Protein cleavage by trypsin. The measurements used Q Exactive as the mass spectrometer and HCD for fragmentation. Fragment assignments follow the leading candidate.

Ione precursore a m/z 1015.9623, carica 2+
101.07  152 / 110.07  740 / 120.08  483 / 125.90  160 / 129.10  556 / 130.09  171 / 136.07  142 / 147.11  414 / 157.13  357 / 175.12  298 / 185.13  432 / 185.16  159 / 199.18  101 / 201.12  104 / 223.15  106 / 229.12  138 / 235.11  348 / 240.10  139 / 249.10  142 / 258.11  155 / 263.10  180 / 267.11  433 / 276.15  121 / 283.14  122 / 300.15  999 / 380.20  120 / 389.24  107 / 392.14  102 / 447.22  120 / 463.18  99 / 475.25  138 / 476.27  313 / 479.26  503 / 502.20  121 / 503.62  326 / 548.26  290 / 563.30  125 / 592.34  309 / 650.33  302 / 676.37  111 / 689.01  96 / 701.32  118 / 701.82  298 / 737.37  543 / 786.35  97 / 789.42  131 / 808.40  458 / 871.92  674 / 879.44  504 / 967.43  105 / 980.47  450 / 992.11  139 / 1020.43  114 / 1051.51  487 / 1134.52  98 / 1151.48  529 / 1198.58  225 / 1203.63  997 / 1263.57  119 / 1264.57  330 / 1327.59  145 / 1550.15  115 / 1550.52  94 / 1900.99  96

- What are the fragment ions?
  - y1 +K, 147.11
- y2 +E, 276.15
- y3 +L, 389.24
- y4 +S, 476.27
- y5 +S, 563.30
- y6 +S, 650.33
- y7 +S, 737.37
- y8 +A, 808.40
- y9 +A, 879.44
- y10 +T, 980.47
- y11 +A, 1051.51
- y12 +M[+15.9949], 1198.58
- y13 +E, 1327.59
- b2 +AL, 185.13
- b3 +D, 300.15
- b4 +F, 447.22
- y1-H2O, 129.10
- y1-NH3, 130.09
- a2, 157.13
- internal DFE, 392.14
- imm. Q, 101.07
- imm. F, 120.08

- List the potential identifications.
  - ALDFEQEM[+15.9949]ATAASSSSLEK, probability 99%

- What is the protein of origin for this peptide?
  Actin, cytoplasmic 2 (ACTG1, P63261, Homo sapiens), residues 220 to 238 (not unique: other genes encoding it, 2).

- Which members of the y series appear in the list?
  y1, y2, y3, y4, y5, y6, y7, y8, y9, y10, y11, y12 and y13.